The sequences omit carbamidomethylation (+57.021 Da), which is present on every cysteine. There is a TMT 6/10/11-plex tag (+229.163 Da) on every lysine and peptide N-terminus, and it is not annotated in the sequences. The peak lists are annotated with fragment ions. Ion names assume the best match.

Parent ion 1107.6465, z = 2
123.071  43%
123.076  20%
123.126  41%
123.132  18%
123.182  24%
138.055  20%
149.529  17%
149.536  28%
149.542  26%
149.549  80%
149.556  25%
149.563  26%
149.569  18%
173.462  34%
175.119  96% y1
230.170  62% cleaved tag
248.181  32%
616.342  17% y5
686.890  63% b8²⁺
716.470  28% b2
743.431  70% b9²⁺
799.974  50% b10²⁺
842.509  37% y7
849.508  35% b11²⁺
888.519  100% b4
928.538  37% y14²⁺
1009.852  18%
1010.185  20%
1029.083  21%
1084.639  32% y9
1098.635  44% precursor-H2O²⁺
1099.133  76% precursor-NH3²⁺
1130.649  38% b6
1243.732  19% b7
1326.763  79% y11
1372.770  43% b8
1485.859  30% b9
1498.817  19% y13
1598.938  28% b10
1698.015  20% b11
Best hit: EKGDLELEIIVLNDR
Estimated confidence: secure
Molecular formula: C92[13C]8H170N22[15N]2O31 | Bond coverage: 10 of 14 | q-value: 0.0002 | Source protein: Outer dense fiber protein 2 (ODF2, Q5BJF6) | Residues: 454-468 | Taxon: Homo sapiens | Residues the ladder does not order: G3-D4, L5-E6, L12-D14

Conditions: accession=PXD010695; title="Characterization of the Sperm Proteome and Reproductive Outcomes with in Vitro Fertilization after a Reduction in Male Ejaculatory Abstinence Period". Material from Homo sapiens was analysed. The sample: material: sperm from semen; clinical group: normal. Protein digestion was performed with trypsin. Fragment spectra were generated by HCD and measured on Orbitrap Fusion.